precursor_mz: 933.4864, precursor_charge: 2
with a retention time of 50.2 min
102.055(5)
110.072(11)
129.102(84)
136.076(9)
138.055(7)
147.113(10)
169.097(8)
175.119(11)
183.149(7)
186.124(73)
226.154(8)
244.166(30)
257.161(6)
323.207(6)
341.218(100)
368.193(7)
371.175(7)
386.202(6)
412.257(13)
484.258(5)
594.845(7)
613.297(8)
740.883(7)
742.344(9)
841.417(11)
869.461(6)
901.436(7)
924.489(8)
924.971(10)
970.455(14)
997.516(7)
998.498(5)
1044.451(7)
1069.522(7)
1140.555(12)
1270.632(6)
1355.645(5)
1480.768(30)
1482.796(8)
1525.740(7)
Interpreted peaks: 147.113 y1, 244.166 y2, 341.218 y3, 412.257 y4, 997.516 y9, 1270.632 y11, 1480.768 y13, 740.883 y13^2+, 386.202 b4, 869.461 b8, 998.498 b9, 1355.645 b12, 1525.740 b14, 129.102 y1-H2O, 226.154 y2-H2O, 323.207 y3-H2O, 368.193 b4-H2O, 102.055 a1, 924.489 precursor-H2O^2+, 924.971 precursor-NH3^2+, 169.097 int(AP), 186.124 int(GK), 257.161 int(AGK), 371.175 int(PLC[+57.0215]), 484.258 int(PLC[+57.0215]I), 613.297 int(PLC[+57.0215]IE), 742.344 int(PLC[+57.0215]IEE)
Call: EAGKPLC[+57.0215]IEEVEVAPPK
Confidence: 0.99
Modifications: carbamidomethylation on C7
Calculated monoisotopic mass: 1864.9605 Da
Error: -1.2 ppm
Share of listed intensity explained: 80%
Bond coverage: 9 of 16
Source protein: All-trans-retinol dehydrogenase [NAD(+)] ADH4 (ADH4, P08319)
Organism: Homo sapiens
Measured neutral mass: 1864.958 Da
Order not fixed by the main ion series: E1-K4, P5-L6, C7-I8, E10-E12

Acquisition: Species sampled: Homo sapiens. Sample conditions: material: liver tissue; method: LC-MS/MS, Q Exactive HF. Fragmentation technique: HCD.